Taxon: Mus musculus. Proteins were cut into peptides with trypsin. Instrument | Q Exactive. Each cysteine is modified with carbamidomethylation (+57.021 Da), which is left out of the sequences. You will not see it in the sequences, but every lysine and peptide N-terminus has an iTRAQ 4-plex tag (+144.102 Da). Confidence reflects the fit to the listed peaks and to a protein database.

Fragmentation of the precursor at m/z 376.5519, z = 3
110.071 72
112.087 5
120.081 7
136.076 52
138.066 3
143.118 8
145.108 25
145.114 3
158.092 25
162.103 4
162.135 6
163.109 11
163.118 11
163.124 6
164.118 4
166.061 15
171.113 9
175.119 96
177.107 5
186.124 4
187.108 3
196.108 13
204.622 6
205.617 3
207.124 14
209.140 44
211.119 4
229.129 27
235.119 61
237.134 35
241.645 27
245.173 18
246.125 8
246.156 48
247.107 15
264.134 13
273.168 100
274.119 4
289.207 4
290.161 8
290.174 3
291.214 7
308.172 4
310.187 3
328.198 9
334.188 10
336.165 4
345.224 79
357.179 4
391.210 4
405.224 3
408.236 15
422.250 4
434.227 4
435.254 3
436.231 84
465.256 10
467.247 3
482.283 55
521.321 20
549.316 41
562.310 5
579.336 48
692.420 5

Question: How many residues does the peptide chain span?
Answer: 8 amino acid residues.

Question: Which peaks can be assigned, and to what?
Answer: 110.071: Imm-H, 112.087: Imm-R-NH3, 136.076: Imm-Y, 143.118: internal VA-CO, 145.108: intact tag, 158.092: y1-NH3, 171.113: internal VA, 175.119: y1, 207.124: internal PH-CO, 209.140: internal HV-CO, 229.129: y2-NH3, 235.119: internal PH, 237.134: internal HV, 241.645: y4++, 245.173: a1, 246.156: y2, 273.168: b1, 290.174: y5++, 308.172: internal HVA, 328.198: y3-NH3, 334.188: internal PHV, 345.224: y3, 405.224: internal PHVA, 408.236: a2, 436.231: b2, 465.256: y4-NH3, 482.283: y4, 521.321: a3, 549.316: b3, 562.310: y5-NH3, 579.336: y5, 692.420: y6

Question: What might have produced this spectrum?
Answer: QYLPHVAR, confident, 99%

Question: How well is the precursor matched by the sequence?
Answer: From the calculated m/z, 376.5529, an error of -2.7 ppm follows.

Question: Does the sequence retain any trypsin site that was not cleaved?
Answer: It has none.

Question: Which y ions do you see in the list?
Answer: y1, y2, y3, y4, y5 and y6.

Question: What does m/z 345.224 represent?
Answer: m/z 345.224 = y3; the last 3 residues (VAR), charge 1+.